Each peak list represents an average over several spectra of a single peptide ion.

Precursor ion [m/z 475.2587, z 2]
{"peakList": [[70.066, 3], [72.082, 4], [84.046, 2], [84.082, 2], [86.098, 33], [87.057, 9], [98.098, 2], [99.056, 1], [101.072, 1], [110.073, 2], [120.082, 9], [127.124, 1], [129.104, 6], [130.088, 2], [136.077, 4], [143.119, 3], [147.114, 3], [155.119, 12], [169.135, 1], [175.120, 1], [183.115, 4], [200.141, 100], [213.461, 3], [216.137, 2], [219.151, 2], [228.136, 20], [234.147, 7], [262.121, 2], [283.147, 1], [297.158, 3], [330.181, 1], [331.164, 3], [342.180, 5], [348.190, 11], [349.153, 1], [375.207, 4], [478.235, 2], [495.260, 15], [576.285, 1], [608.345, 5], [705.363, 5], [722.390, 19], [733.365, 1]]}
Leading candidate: [Carbamidomethyl]-GLNIFNSK
Estimated probability: 99%
PTMs: carbamidomethylation on the N-terminus | Molecular formula: C42H68N12O13 | Calculated mass: 948.5029 Da | Organism: Escherichia coli | Order not fixed by the main ion series: G1-L2
Matched peaks: 84.082 (K-NH3 immonium), 86.098 (L/I immonium), 87.057 (a1), 120.082 (F immonium), 129.104 (y1-H2O), 130.088 (y1-NH3), 147.114 (y1), 200.141 (a2), 216.137 (y2-H2O), 228.136 (b2), 234.147 (y2), 262.121 (int(FN)), 330.181 (y3-H2O), 331.164 (y3-NH3), 342.180 (b3), 348.190 (y3), 349.153 (int(FNS)), 375.207 (int(NIF)), 478.235 (y4-NH3), 495.260 (y4), 608.345 (y5), 705.363 (y6-NH3), 722.390 (y6)

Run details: Species sampled: Escherichia coli. Fragmentation | HCD.